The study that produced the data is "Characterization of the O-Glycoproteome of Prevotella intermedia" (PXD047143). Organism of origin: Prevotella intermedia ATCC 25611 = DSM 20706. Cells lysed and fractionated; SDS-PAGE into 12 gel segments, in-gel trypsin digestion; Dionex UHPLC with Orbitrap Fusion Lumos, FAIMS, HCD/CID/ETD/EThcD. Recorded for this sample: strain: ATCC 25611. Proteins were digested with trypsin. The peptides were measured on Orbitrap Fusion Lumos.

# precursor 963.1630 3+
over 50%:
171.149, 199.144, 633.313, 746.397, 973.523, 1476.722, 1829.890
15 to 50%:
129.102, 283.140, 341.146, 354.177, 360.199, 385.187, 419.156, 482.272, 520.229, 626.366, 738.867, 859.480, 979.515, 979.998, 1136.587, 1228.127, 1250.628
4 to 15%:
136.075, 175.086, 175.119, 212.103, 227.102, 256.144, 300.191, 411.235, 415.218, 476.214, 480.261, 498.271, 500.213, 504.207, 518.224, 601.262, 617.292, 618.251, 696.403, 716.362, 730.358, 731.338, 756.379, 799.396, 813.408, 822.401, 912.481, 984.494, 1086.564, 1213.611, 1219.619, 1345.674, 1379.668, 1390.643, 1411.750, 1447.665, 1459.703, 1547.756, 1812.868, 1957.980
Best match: VVTDW[Oxidation]VTIKPNAAPENYNILIC[Carbamidomethyl]GQR, probability 0.90
Calculated mass: 2886.4698 Da; Error: -0.9 ppm; Bonds covered: 19 of 24; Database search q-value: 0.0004
Explained peaks:
136.075: immonium Y
171.149: a2+
175.119: y1+
199.144: b2+
212.103: internal-PN
227.102: internal-PE
283.140: internal-PNA
300.191: b3+
341.146: internal-PEN
354.177: internal-PNAA
360.199: y3+
411.235: internal-KPNA
415.218: b4+
419.156: internal-TDW[Oxidation]
504.207: internal-PENY
518.224: internal-VTDW[Oxidation]
520.229: y4+
617.292: b5+
618.251: internal-PENYN
633.313: y5+
716.362: b6+
730.358: y12-NH3++
731.338: internal-PENYNI
738.867: y12++
746.397: y6+
799.396: b7-H2O+
859.480: y7+
912.481: b8-H2O+
973.523: y8+
1086.564: y19++
1136.587: y9+
1228.127: y21-H2O++
1250.628: y10+
1379.668: y11+
1411.750: b13+
1459.703: y12-NH3+
1476.722: y12+
1547.756: y13+
1812.868: y16-NH3+
1829.890: y16+
1957.980: y17+